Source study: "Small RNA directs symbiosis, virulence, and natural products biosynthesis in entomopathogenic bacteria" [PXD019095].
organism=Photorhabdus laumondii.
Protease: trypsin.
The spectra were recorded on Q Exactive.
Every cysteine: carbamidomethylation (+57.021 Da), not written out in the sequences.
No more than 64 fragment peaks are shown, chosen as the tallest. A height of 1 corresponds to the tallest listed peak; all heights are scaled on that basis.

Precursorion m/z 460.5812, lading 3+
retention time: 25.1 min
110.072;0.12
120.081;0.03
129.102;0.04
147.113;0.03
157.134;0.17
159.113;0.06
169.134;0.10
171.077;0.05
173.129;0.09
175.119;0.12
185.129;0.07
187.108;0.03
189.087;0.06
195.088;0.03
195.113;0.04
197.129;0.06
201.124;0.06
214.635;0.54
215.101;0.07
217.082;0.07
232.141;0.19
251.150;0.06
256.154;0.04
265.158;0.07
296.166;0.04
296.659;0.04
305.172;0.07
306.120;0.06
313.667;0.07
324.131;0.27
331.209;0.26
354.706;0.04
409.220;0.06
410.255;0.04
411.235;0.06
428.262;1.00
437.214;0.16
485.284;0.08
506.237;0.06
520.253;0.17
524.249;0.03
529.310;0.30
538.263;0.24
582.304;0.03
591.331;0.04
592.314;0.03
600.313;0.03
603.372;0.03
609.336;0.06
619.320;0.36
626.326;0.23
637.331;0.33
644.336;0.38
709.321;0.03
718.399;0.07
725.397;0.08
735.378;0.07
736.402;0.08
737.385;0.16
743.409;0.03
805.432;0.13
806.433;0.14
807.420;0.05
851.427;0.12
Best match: GEHITVVDTPVGR (99%)
PTMs: none | Molecular formula: C59H98N18O20 | Theoretical neutral mass: 1378.7205 Da | Error: +0.9 ppm | Explained intensity: 78% | Bond coverage: 10 of 12 | From protein: Carbon-nitrogen hydrolase family protein (GPY51_21835, A0A6L9JUK4) | Residues: 139-151 | Species: Photorhabdus laumondii | Residues whose order the peaks leave open: G1-H3
Annotated peaks: 175.119 -> y1 +R | 232.141 -> y2 +G | 331.209 -> y3 +V | 428.262 -> y4 +P | 214.635 -> y4²⁺ | 529.310 -> y5 +T | 265.158 -> y5²⁺ | 644.336 -> y6 +D | 743.409 -> y7 +V | 324.131 -> b3 +GEH | 437.214 -> b4 +I | 538.263 -> b5 +T | 637.331 -> b6 +V | 736.402 -> b7 +V | 851.427 -> b8 +D | 410.255 -> y4-H2O | 411.235 -> y4-NH3 | 256.154 -> y5-H2O²⁺ | 626.326 -> y6-H2O | 313.667 -> y6-H2O²⁺ | 725.397 -> y7-H2O | 306.120 -> b3-H2O | 520.253 -> b5-H2O | 619.320 -> b6-H2O | 409.220 -> a4 | 609.336 -> a6 | 169.134 -> internal PV-CO | 173.129 -> internal TV-CO | 187.108 -> internal VD-CO | 189.087 -> internal DT-CO | 197.129 -> internal PV | 201.124 -> internal TV | 215.101 -> internal VD | 217.082 -> internal DT | 251.150 -> internal HI | 110.072 -> H immonium